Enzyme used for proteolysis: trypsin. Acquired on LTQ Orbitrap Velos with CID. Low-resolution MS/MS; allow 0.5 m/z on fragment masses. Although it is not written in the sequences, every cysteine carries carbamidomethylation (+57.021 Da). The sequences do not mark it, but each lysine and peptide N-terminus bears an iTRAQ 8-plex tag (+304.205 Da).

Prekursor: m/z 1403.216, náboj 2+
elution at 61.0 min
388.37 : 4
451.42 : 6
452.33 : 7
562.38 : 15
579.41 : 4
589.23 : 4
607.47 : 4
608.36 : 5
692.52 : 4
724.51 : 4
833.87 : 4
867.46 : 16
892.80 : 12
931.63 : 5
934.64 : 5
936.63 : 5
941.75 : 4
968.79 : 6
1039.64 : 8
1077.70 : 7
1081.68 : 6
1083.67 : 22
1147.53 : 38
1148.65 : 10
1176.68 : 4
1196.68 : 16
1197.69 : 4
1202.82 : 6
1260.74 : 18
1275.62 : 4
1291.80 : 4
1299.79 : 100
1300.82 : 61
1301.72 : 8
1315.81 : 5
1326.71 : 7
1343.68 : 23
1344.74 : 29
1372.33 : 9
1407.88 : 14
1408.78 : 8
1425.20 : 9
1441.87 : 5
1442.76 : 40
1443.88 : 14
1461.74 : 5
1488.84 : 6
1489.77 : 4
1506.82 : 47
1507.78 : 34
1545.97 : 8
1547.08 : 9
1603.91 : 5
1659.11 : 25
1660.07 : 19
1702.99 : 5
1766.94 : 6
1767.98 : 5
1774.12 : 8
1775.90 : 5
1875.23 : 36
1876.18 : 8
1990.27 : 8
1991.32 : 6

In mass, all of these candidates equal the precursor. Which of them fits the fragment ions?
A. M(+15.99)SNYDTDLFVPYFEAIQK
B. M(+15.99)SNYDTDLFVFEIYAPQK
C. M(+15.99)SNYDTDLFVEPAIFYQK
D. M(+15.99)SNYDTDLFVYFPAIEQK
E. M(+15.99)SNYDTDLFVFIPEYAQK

Option A.

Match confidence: 0.99
Peak assignments:
451.42	y1
452.33	b1
562.38	y2-NH3
579.41	y2
692.52	y3
892.80	y5
931.63	b5
1039.64	y6
1147.53	b7
1148.65	b7 13C
1202.82	y7
1260.74	b8
1299.79	y8
1300.82	y8 13C
1407.88	b9
1408.78	b9 13C
1488.84	b10-H2O
1506.82	b10
1507.78	b10 13C
1545.97	y10
1547.08	y10 13C
1603.91	b11
1659.11	y11
1660.07	y11 13C
1766.94	b12
1767.98	b12 13C
1774.12	y12
1875.23	y13
1876.18	y13 13C
1990.27	y14
1991.32	y14 13C